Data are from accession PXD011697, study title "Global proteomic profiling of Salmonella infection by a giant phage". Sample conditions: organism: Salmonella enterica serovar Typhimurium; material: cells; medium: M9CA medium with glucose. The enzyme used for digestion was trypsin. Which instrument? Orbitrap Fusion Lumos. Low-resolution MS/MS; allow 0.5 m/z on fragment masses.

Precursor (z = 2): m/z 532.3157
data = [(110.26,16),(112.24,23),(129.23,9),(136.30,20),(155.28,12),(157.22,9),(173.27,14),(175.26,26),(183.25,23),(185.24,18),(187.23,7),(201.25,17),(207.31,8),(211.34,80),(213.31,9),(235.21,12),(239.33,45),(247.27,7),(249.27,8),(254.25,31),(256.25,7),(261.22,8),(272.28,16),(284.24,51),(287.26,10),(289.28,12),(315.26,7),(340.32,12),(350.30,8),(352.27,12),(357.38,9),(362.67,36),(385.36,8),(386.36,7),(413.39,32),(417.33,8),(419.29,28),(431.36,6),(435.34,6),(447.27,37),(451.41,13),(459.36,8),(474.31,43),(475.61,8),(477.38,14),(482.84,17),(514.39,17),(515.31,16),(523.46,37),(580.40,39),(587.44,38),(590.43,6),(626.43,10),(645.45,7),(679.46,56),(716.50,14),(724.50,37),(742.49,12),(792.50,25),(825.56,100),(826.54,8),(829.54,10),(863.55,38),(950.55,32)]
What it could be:
  (+26)-VLTHLGLER, toss-up
Precursor neutral mass: 1062.617 Da
Peaks accounted for: y_7 = 825.56; a_2 = 211.34; b_2 = 239.33; y_4 = 474.31; y_5 = 587.44; parent-H2O^2 = 523.46; y_6 = 724.50; y_6^2 = 362.67; y_7^2 = 413.39; y_1 = 175.26; H immonium = 110.26; b_4 = 477.38; b_7-H2O = 742.49; b_3 = 340.32; y_2-NH3 = 287.26; y_1-H2O = 157.22; b_4-H2O = 459.36; y_7+i = 826.54; y_3 = 417.33; b_5 = 590.43